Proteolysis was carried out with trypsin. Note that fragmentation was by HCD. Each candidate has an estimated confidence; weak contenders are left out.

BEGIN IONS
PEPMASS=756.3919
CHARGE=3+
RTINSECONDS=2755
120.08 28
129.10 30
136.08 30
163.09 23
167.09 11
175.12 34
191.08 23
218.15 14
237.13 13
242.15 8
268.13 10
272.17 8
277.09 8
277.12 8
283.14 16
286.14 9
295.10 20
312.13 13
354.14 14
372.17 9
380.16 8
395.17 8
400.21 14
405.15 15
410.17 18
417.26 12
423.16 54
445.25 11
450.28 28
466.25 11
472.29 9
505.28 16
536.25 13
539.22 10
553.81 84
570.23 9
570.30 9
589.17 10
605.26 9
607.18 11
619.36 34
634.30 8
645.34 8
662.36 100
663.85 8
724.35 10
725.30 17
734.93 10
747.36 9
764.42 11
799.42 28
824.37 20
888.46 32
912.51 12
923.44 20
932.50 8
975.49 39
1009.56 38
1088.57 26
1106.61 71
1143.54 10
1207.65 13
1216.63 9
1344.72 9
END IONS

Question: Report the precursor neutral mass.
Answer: 2266.154 Da, the result of (m/z minus 1.00728) times 3.

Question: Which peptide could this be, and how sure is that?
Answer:
1. (carb)-FYSFHVVHTPPLHPDFKR	99%

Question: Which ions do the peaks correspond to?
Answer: 120.08: F immonium | 136.08: Y immonium | 163.09: a(1) | 175.12: y(1) | 191.08: b(1) | 237.13: int. HV | 354.14: b(2) | 372.17: int. SFH | 400.21: y(6)(2+) | 423.16: b(3)-H2O | 445.25: int. PPLH | 450.28: y(3) | 505.28: y(8)(2+) | 553.81: y(9)(2+) | 570.23: b(4)-H2O | 645.34: y(5)-NH3 | 662.36: y(5) | 663.85: y(11)-H2O(2+) | 725.30: b(5) | 799.42: y(6) | 824.37: b(6) | 912.51: y(7) | 923.44: b(7) | 1009.56: y(8) | 1106.61: y(9) | 1143.54: b(9)-H2O | 1207.65: y(10) | 1344.72: y(11)

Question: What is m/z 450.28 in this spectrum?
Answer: Peak at m/z 450.28, assigned y(3): the last 3 residues (FKR), charge 1+.

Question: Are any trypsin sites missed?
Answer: Uncut after K17; total 1.

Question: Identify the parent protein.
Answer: Perforin-1 (PRF1, P14222), residues 178 to 195.